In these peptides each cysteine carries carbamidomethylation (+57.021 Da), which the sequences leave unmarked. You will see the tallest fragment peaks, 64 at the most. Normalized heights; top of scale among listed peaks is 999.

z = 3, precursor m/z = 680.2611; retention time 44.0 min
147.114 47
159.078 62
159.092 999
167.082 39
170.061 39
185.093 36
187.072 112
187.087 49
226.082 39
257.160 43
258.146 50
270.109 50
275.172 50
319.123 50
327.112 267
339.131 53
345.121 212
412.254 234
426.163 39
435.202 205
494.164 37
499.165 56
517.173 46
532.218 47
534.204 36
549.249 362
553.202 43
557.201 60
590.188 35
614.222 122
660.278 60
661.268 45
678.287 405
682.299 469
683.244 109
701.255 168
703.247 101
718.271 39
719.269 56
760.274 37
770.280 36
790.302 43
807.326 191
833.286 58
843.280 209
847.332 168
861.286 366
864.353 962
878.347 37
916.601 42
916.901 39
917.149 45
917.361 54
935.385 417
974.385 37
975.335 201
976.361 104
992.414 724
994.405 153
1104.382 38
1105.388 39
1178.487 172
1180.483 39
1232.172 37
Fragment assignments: {"159.092": "imm(W)", "864.353": "y7", "992.414": "y9", "935.385": "y8", "678.287": "y5", "861.286": "b8", "549.249": "y4", "327.112": "b3-H2O", "345.121": "b3", "843.280": "b8-H2O", "435.202": "y3", "807.326": "y6", "1178.487": "y10", "701.255": "b7", "847.332": "y7-NH3", "614.222": "b6", "187.072": "internal GE", "683.244": "b7-H2O", "703.247": "internal PN[Deamidated]GSCW", "660.278": "y5-H2O", "557.201": "b5", "833.286": "a8", "275.172": "y2", "258.146": "y2-NH3", "270.109": "internal PN[Deamidated]G", "532.218": "y4-NH3", "147.114": "y1", "517.173": "internal PN[Deamidated]GSC", "661.268": "y5-NH3", "257.160": "y2-H2O", "790.302": "y6-NH3", "167.082": "b2-H2O", "1105.388": "b10 iso1", "1104.382": "b10", "974.385": "y9-H2O", "185.093": "b2"}
Match: PSCPN[Deamidated]GSCWGAGEENCQK, 99%
Modifications: deamidation on N5 | Elemental formula: C80H119N25O32S3 | Mass error: -0.0 ppm | Bond coverage: 15 of 17 | Protein match: Epidermal growth factor receptor (EGFR, P00533) | Protein positions: 192-209 | Organism: Homo sapiens | Precursor neutral mass: 2037.761 Da | Residues whose order the peaks leave open: P1-S2, P4-N5

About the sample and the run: Organism(s): Homo sapiens. Recorded for this sample: material: cells; genotype: EGFR T1041A; extract: EGFR immunoprecipitate; method: AP-MS, Q Exactive. Fragment ions were generated by HCD.